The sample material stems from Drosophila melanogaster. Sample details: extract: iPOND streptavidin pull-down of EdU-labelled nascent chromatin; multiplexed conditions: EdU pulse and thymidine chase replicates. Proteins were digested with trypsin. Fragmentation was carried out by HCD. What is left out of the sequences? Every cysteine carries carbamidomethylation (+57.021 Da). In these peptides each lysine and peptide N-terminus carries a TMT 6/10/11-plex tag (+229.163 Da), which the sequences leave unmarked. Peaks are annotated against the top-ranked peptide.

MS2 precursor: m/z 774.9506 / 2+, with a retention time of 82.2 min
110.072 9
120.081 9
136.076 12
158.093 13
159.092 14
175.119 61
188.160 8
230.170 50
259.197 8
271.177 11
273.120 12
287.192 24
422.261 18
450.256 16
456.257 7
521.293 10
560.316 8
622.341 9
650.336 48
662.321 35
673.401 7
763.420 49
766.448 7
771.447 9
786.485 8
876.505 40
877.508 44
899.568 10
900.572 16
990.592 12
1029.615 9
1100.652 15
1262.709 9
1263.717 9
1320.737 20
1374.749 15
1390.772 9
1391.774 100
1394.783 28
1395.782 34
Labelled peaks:
136.08	imm Y
158.09	y1-NH3
175.12	y1
230.17	whole tag
259.20	a1
271.18	y2-NH3
273.12	SNA internal
287.19	b1
422.26	a2
450.26	b2
456.26	y4-NH3
521.29	b3
560.32	y5
622.34	a4
650.34	b4
673.40	y6
763.42	b5
786.49	y7
876.51	b6
877.51	b6 M+1
899.57	y8
1262.71	y11
1263.72	y11 M+1
Interpretation: GYAELLISNAIR
Confidence: 0.99
PTMs: only the fixed ones
Monoisotopic mass: 1547.8874 Da
Cleavages seen: 8 of 11
Source protein: Large ribosomal subunit protein bL17m (mRpL17, Q9W0S6)
Residues: 62-73
Species: Drosophila melanogaster
Precursor neutral mass: 1547.887 Da
Residues the ladder does not order: S8-I11